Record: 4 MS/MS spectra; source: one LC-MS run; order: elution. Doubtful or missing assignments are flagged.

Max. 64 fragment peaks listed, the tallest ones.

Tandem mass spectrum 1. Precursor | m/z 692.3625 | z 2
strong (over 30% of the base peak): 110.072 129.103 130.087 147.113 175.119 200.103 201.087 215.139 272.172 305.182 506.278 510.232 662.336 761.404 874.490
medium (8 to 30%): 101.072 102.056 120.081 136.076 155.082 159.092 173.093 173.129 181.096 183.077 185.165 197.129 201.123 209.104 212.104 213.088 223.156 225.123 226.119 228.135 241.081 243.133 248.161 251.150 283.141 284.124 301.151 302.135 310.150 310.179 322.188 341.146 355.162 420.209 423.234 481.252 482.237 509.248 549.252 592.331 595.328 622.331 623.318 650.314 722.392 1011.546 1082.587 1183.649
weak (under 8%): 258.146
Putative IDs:
1. AQ[Deamidated]TAHIVLEDGTK (confidence 0.95)
Mass error: +4.5 ppm
Fragment assignments: 129.10 (y1-H2O) | 147.11 (y1) | 110.07 (imm(H)) | 305.18 (y3) | 761.40 (y7) | 130.09 (y1-NH3) | 874.49 (y8) | 506.28 (y9++) | 215.14 (internal LE-CO) | 510.23 (b5) | 662.34 (y6) | 201.09 (b2) | 420.21 (y4) | 1011.55 (y9) | 173.09 (a2) | 623.32 (b6) | 482.24 (a5) | 284.12 (b3-H2O) | 102.06 (imm(E)) | 248.16 (y2) | 549.25 (y5) | 251.15 (internal HI) | 223.16 (internal HI-CO) | 310.15 (internal TAH) | 209.10 (internal AH) | 225.12 (internal LE-H2O) | 183.08 (b2-H2O) | 302.14 (b3) | 1082.59 (y10) | 355.16 (b4-H2O) | 322.19 (internal AHI) | 423.23 (internal TAHI) | 243.13 (internal LE)

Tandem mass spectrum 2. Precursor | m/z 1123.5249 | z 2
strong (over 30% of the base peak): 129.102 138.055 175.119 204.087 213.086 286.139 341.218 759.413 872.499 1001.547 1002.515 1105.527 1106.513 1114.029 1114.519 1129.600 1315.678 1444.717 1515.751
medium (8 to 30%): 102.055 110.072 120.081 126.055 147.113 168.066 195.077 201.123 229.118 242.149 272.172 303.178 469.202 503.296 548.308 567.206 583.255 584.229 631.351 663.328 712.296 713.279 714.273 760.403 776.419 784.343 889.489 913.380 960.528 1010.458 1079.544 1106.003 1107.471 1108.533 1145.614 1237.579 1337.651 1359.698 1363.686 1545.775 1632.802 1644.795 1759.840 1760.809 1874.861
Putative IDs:
1. QNKDDEAEWQELQQSIQR with an M+1 precursor (confidence 0.70)
2. QN[Deamidated]KDDEAEWQELQQSIQR (confidence 0.15)
3. Q[Deamidated]NKDDEAEWQELQQSIQR (confidence 0.05)
Fragment assignments for the leading candidate: 1114.52 (p-NH3++) | 1315.68 (y10) | 175.12 (y1) | 1114.03 (p-H2O++) | 1001.55 (y8) | 1129.60 (y9) | 759.41 (y6) | 1515.75 (y12) | 872.50 (y7) | 1444.72 (y11) | 631.35 (y5) | 503.30 (y4) | 469.20 (b4-NH3) | 584.23 (b5-NH3) | 1759.84 (y14) | 201.12 (internal SI) | 242.15 (internal LQ) | 1874.86 (y15) | 1644.80 (y13) | 583.26 (b5-H2O) | 713.28 (b6-NH3) | 712.30 (b6-H2O) | 303.18 (y2) | 102.06 (imm(E))

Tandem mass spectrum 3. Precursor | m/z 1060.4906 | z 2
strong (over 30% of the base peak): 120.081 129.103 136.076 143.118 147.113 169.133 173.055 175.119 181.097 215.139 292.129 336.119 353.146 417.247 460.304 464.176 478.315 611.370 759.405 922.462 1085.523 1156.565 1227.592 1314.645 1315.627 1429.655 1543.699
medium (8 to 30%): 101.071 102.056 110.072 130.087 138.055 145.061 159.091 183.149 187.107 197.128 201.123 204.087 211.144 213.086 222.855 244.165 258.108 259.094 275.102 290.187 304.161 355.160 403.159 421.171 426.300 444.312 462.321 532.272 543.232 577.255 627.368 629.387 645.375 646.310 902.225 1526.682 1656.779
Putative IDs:
1. [Carbamyl]-EYQLNDSAAYYLNDLER (confidence 0.90)
Mass error: +8.1 ppm
Fragment assignments: 292.13 (internal YQ) | 136.08 (imm(Y)) | 175.12 (y1) | 922.46 (y7) | 1156.57 (y9) | 1543.70 (y13) | 464.18 (b3) | 1085.52 (y8) | 759.41 (y6) | 173.06 (b1) | 1314.65 (y11) | 1227.59 (y10) | 1429.66 (y12) | 336.12 (b2) | 417.25 (y3) | 101.07 (imm(Q)) | 1656.78 (y14) | 646.31 (y5) | 102.06 (imm(E)) | 577.26 (b4) | 145.06 (a1) | 1526.68 (y13-NH3) | 304.16 (y2) | 532.27 (y4)

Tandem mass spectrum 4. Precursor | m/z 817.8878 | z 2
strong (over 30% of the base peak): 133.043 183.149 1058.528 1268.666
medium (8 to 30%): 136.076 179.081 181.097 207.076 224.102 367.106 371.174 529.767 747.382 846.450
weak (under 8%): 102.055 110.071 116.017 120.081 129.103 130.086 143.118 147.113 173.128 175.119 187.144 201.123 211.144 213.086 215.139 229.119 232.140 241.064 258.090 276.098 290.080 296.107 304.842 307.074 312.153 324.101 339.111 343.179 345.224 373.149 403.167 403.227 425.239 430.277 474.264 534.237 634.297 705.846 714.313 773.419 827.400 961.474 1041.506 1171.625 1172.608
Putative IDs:
1. [Carbamyl]-YC[Carbamidomethyl]PIPDVLC[Carbamidomethyl]ELGR (confidence 0.99)
Mass error: +1.1 ppm
Fragment assignments: 1058.53 (y9) | 1268.67 (y11) | 133.04 (imm(C(cam))) | 183.15 (internal PI-CO) | 367.11 (b2) | 846.45 (y7) | 371.17 (internal C[Carbamidomethyl]PI) | 529.77 (y9++) | 136.08 (imm(Y)) | 207.08 (b1) | 179.08 (a1) | 747.38 (y6) | 211.14 (internal PI) | 634.30 (y5) | 175.12 (y1) | 961.47 (y8) | 213.09 (internal PD) | 312.15 (internal PDV) | 345.22 (y3) | 1041.51 (y9-NH3) | 258.09 (internal C[Carbamidomethyl]P) | 232.14 (y2) | 339.11 (a2) | 425.24 (internal IPDV) | 714.31 (internal PDVLC[Carbamidomethyl]E) | 705.85 (y12-H2O++) | 474.26 (y4) | 102.06 (imm(E)) | 403.17 (internal LC[Carbamidomethyl]E) | 290.08 (internal C[Carbamidomethyl]E)

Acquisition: This sample is of Homo sapiens origin. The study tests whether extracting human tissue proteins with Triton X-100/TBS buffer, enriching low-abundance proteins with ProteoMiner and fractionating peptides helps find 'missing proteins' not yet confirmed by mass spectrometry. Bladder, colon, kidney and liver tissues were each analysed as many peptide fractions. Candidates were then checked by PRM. Digestion enzyme: trypsin. These are HCD spectra.